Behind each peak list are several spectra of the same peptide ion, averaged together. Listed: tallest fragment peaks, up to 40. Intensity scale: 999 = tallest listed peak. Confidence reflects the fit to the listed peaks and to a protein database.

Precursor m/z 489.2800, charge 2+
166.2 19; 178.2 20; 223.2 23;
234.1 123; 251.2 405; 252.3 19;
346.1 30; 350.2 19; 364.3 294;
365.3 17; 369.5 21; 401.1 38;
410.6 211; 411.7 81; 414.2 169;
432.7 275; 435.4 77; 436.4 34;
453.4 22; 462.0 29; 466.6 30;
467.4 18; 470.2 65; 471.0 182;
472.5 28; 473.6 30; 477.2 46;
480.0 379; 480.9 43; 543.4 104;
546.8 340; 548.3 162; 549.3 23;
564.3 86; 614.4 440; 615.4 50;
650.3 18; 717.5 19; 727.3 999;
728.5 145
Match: IHLAEPAAR, probability 99%
Mods: none | Molecular formula: C43H72N14O12 | Monoisotopic mass: 976.5454 Da | Matched intensity: 65% | Cleavages seen: 5 of 8 | Source protein: Probable nucleolar GTP-binding protein 1 (nog1, O94659) | Position in protein: 361-369 | Species: Schizosaccharomyces pombe
Assigned peaks: 727.3 y7, 614.4 y6, 251.2 b2, 480.0 p-18(2+), 364.3 b3, 432.7 y8(2+), 414.2 y4, 543.4 y5, 564.3 b5, 435.4 b4, 615.4 y6 13C, 223.2 a2, 365.3 b3 13C

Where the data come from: The biological material was derived from Schizosaccharomyces pombe. Spectra were acquired by CID fragmentation. Low-resolution MS/MS; allow 0.5 m/z on fragment masses.